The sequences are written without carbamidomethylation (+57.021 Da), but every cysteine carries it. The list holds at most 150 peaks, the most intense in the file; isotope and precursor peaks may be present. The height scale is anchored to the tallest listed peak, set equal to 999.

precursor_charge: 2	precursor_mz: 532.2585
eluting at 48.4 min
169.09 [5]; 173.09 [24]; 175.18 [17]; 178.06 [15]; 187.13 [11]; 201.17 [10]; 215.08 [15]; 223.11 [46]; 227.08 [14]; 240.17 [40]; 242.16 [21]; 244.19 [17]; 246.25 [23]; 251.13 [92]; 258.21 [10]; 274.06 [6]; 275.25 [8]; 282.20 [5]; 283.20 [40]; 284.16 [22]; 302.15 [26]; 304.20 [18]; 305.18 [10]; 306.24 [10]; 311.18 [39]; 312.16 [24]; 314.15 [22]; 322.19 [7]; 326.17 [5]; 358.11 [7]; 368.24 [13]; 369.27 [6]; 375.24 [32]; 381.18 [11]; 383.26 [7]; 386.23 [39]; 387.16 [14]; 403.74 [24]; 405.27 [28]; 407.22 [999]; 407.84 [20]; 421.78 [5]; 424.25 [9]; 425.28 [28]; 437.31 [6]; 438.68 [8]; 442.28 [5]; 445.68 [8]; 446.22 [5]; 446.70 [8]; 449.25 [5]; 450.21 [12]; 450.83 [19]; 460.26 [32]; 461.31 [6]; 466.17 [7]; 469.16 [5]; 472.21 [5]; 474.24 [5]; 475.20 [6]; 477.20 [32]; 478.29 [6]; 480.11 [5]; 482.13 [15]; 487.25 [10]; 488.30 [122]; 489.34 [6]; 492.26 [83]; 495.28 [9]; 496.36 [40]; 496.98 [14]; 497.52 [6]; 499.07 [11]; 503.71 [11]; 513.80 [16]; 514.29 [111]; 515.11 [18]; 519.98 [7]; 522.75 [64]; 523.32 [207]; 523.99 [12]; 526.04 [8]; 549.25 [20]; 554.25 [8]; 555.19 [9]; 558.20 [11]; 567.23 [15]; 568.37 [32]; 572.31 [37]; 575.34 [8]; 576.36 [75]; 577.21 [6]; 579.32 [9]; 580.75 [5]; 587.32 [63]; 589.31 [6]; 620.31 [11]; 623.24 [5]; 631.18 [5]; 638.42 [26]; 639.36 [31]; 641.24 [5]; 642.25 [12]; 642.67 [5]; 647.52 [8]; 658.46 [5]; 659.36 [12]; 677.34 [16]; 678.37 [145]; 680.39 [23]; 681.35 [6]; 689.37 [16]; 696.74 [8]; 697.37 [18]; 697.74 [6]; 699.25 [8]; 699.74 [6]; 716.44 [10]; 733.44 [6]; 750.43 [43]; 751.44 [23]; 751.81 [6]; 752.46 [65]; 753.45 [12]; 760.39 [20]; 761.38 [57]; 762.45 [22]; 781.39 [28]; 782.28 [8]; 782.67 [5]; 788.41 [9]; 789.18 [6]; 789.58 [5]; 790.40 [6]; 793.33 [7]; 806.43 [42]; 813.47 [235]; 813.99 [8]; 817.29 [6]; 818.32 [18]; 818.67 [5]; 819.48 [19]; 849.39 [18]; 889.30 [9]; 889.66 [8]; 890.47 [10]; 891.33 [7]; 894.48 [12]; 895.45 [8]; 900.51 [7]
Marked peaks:
523.32  precursor-H2O^2+
678.37  y5
492.26  y4
806.43  y6
240.17  b3-H2O
386.23  b4
572.31  b5
460.26  y7^2+
405.27  y3
403.74  y6^2+
760.39  b7
387.16  b4 iso1
Proposed peptide: GSLQWSTER
Estimated confidence: firm, 99%
Precursor error: -6.6 ppm
Intensity explained: 17%
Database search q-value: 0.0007
Protein match: RRM domain-containing protein (AB1Y20_017957, A0AB34JN50)
Location: 262-270
Taxon: Prymnesium parvum
Neutral mass: 1062.502 Da
Order not shown by the fragments: G1-S2, E8-R9

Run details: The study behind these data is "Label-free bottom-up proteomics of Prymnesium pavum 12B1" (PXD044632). Source species: Prymnesium parvum. Experimental condition: strain: 12B1; material: lyophilized cell pellet; extract: tryptic peptides (urea/SDS lysate). Proteolysis was carried out with trypsin. For these measurements the instrument was Orbitrap Fusion and fragmentation was done by CID. Low-resolution MS/MS; allow 0.5 m/z on fragment masses.